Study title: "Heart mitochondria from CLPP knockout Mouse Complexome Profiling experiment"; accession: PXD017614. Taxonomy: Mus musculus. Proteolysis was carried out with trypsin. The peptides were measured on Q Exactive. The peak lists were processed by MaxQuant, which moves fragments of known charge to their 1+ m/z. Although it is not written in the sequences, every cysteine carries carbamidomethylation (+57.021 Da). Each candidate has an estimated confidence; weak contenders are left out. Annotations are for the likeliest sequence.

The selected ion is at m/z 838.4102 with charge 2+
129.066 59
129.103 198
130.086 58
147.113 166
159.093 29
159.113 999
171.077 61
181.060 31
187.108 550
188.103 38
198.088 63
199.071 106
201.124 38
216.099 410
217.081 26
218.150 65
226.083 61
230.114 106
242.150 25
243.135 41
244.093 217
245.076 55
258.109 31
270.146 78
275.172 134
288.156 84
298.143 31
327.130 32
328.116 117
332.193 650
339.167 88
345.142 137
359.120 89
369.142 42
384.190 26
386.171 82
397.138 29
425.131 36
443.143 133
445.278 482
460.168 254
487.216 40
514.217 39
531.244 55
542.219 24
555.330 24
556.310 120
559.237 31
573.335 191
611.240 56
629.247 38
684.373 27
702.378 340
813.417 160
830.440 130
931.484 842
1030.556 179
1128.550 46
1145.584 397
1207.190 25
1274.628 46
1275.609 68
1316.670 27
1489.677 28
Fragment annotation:
| m/z | ion |
|---|---|
| 159.113 | a2 |
| 931.484 | y9 |
| 332.193 | y4 |
| 187.108 | b2 |
| 445.278 | y5 |
| 216.099 | internal TN |
| 1145.584 | y11 |
| 702.378 | y7 |
| 460.168 | internal TNED |
| 244.093 | internal NE |
| 129.103 | y1-H2O |
| 573.335 | y6 |
| 1030.556 | y10 |
| 147.113 | y1 |
| 813.417 | y8-NH3 |
| 345.142 | internal TNE |
| 275.172 | y3 |
| 830.440 | y8 |
| 556.310 | y6-NH3 |
| 230.114 | internal TQ |
| 359.120 | internal NED |
| 288.156 | b3 |
| 386.171 | internal QEQ |
| 270.146 | b3-H2O |
| 218.150 | y2 |
| 198.088 | internal TN-H2O |
| 226.083 | internal NE-H2O |
| 129.066 | internal GA |
| 130.086 | y1-NH3 |
| 531.244 | b5 |
| 245.076 | internal ED |
| 1128.550 | y11-NH3 |
| 1274.628 | y12 |
| 487.216 | internal TQEQ |
| 514.217 | b5-NH3 |
| 188.103 | internal TN-CO |
| 201.124 | y2-NH3 |
| 629.247 | b6-NH3 |
| 327.130 | internal TNE-H2O |
| 258.109 | internal QE |
| 684.373 | y7-H2O |
| 217.081 | internal ED-CO |
| 384.190 | b4-H2O |
| 242.150 | internal QL |
Potential peptides:
1. SVTNEDVTQEQLGGAK (confident, 99%)
Modified residues: none
Elemental formula: C68H114N20O29
Share of listed intensity explained: 88%
Bond coverage: 14 of 15
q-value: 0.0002
Protein: Propionyl-CoA carboxylase beta chain, mitochondrial (Pccb, Q99MN9)
Protein positions: 235-250
Neutral mass: 1674.806 Da
Residues whose order the peaks leave open: S1-V2